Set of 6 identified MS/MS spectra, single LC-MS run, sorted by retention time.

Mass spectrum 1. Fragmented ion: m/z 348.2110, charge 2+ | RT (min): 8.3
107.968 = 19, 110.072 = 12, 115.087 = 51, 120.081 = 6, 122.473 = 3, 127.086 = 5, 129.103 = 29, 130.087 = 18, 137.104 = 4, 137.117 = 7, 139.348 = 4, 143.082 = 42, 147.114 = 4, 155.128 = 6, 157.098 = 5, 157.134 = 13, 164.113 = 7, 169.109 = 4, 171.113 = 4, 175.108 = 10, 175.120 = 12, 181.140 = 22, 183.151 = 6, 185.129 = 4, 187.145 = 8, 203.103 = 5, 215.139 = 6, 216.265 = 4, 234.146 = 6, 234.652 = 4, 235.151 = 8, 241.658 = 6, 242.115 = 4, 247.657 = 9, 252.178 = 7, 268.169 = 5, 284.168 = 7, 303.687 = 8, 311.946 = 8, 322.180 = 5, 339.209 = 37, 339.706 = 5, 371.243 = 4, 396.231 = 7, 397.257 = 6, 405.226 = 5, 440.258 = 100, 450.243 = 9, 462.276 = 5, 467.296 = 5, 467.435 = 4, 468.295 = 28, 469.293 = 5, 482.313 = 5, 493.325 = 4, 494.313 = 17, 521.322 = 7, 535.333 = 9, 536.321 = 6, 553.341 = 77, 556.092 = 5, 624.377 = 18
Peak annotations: 181.140 [y(1) +R[+6.0201]], 252.178 [y(2) +A], 339.209 [y(3) +S], 440.258 [y(4) +T], 553.341 [y(5) +L], 624.377 [y(6) +A], 143.082 [b(2) +AA], 164.113 [y(1)-NH3], 235.151 [y(2)-NH3], 322.180 [y(3)-NH3], 535.333 [y(5)-H2O], 268.169 [y(5)-H2O 2+], 303.687 [y(6)-H2O 2+], 115.087 [a(2)], 157.134 [int. AL-CO], 185.129 [int. AL], 187.145 [int. LT-CO], 215.139 [int. LT]
Proposed peptides:
- AALTSAR[+6.0201] - 99%

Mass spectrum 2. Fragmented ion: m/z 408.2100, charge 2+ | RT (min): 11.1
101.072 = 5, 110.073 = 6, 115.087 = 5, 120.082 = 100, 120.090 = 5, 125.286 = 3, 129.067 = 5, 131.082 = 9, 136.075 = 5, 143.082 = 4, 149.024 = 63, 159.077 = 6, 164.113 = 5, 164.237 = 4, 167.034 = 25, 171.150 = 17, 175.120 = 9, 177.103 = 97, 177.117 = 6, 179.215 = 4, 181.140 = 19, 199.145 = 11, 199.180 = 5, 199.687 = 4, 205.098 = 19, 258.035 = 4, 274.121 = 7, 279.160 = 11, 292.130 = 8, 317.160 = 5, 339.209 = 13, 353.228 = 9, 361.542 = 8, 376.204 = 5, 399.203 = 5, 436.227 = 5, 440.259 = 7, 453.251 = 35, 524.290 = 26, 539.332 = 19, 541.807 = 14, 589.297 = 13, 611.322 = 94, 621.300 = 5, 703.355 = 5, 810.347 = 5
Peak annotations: 181.140 [y(1) +R[+6.0201]], 339.209 [y(3) +SA], 453.251 [y(4) +N], 524.290 [y(5) +A], 611.322 [y(6) +S], 205.098 [b(2) +GF], 292.130 [b(3) +S], 164.113 [y(1)-NH3], 436.227 [y(4)-NH3], 274.121 [b(3)-H2O], 177.103 [a(2)], 399.203 [p-H2O 2+], 131.082 [int. SA-CO], 159.077 [int. SA], 120.082 [imm F]
Proposed peptides:
- GFSANSAR[+6.0201] - 99%

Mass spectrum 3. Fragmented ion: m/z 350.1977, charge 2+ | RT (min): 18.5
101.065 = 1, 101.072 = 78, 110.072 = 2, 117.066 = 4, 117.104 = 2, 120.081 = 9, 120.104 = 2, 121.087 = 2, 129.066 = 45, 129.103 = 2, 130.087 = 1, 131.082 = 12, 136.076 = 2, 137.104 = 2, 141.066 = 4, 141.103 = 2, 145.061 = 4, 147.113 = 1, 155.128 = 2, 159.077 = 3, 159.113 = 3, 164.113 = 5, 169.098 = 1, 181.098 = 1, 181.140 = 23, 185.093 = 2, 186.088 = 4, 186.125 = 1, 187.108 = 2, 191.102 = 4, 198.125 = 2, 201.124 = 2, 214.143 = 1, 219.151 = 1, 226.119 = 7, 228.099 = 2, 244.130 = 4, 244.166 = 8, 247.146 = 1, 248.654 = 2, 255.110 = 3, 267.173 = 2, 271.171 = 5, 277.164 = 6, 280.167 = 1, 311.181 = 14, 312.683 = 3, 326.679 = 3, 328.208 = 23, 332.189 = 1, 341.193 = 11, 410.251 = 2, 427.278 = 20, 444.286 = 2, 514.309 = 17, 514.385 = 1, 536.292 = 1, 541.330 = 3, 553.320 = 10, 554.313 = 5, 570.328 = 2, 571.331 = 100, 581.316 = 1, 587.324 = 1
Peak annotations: 181.140 [y(1) +R[+6.0201]], 328.208 [y(2) +F], 427.278 [y(3) +V], 514.309 [y(4) +S], 571.331 [y(5) +G], 129.066 [b(2) +GA], 186.088 [b(3) +G], 164.113 [y(1)-NH3], 311.181 [y(2)-NH3], 410.251 [y(3)-NH3], 248.654 [y(4)-H2O 2+], 553.320 [y(5)-H2O], 277.164 [y(5)-H2O 2+], 312.683 [y(6)-H2O 2+], 255.110 [b(4)-H2O], 101.072 [a(2)], 341.193 [p-H2O 2+], 117.066 [int. GS-CO], 145.061 [int. GS], 159.113 [int. SV-CO], 169.098 [int. SV-H2O], 187.108 [int. SV], 219.151 [int. VF-CO], 226.119 [int. GSV-H2O], 244.130 [int. GSV], 247.146 [int. VF], 120.081 [imm F]
Proposed peptides:
- GAGSVFR[+6.0201] - 99%

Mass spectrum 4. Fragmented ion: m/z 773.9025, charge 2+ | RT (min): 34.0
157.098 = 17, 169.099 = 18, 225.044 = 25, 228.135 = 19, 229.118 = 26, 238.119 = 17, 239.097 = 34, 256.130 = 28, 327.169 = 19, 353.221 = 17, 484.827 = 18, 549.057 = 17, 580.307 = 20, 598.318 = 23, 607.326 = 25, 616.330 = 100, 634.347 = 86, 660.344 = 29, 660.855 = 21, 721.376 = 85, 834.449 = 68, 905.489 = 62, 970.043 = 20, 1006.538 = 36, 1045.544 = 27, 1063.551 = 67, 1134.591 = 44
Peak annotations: 634.347 [y(6)], 721.376 [y(7) +S], 834.449 [y(8) +L], 905.489 [y(9) +A], 1006.538 [y(10) +T], 1063.551 [y(11) +G], 1134.591 [y(12) +A], 616.330 [y(13) 2+ +P], 229.118 [b(2) +LD], 1045.544 [y(11)-H2O], 607.326 [y(13)-H2O 2+], 169.099 [int. PA], 238.119 [int. SPA-H2O], 256.130 [int. SPA]
Proposed peptides:
- LDSPAGTALSPSGHTK[+8.0142] - 99%

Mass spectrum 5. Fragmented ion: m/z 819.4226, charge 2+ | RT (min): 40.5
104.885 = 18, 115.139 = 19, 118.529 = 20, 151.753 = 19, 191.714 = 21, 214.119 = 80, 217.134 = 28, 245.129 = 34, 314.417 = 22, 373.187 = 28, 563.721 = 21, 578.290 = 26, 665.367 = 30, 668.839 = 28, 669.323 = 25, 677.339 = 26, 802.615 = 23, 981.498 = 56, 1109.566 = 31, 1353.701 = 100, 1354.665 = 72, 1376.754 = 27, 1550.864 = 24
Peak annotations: 665.367 [y(7)], 981.498 [y(10) +TSQ], 1109.566 [y(11) +Q], 1353.701 [y(13) +PF], 677.339 [y(13) 2+], 214.119 [b(3) +AAA], 668.839 [y(13)-NH3 2+], 217.134 [int. PF-CO], 245.129 [int. PF], 373.187 [int. PFQ]
Proposed peptides:
- AAAAPFQTSQASASAPR[+6.0201] - 90%

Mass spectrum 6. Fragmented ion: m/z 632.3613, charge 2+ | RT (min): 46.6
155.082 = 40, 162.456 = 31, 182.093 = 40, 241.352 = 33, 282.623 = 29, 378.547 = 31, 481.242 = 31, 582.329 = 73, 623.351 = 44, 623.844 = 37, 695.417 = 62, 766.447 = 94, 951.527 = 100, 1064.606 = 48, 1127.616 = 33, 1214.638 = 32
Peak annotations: 582.329 [y(5)], 695.417 [y(6) +L], 766.447 [y(7) +A], 951.527 [y(9) +NA], 1064.606 [y(10) +I], 182.093 [b(2)-H2O], 481.242 [b(5)-NH3], 623.351 [p-H2O 2+], 623.844 [p-NH3 2+]
Proposed peptides:
- QAINAALTQATR[+6.0201] - 90%

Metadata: This sample is of Homo sapiens origin. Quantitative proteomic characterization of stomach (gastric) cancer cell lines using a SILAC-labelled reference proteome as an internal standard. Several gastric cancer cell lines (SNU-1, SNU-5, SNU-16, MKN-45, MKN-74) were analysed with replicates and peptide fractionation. Proteolytic enzyme: trypsin. MS2 spectra: HCD, acquired on Q Exactive.